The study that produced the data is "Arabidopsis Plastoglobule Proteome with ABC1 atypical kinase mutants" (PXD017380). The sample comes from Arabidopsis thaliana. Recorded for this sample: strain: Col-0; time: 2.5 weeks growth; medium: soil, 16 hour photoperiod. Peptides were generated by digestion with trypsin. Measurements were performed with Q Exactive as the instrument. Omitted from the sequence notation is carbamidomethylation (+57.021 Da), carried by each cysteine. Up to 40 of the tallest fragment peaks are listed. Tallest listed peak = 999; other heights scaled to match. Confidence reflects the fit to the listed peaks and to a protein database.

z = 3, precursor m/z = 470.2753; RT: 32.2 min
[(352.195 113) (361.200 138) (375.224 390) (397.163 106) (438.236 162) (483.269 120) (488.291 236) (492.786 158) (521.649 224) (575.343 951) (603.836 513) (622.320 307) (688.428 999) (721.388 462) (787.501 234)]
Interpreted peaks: 352.195: b7-H2O^2 | 361.200: b7^2 | 375.224: y3 | 438.236: b4 | 575.343: y5 | 622.320: b6 | 688.428: y6 | 721.388: b7 | 787.501: y7
ID: PKPDPSVLSIVEK
How sure: probable
Elemental formula: C64H109N15O20
Calculated mass: 1407.7973 Da
Mass error: +4.8 ppm
Intensity explained: 73%
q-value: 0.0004
Precursor neutral mass: 1407.804 Da
Order not fixed by the main ion series: P1-D4, P5-S6, S9-I10, V11-K13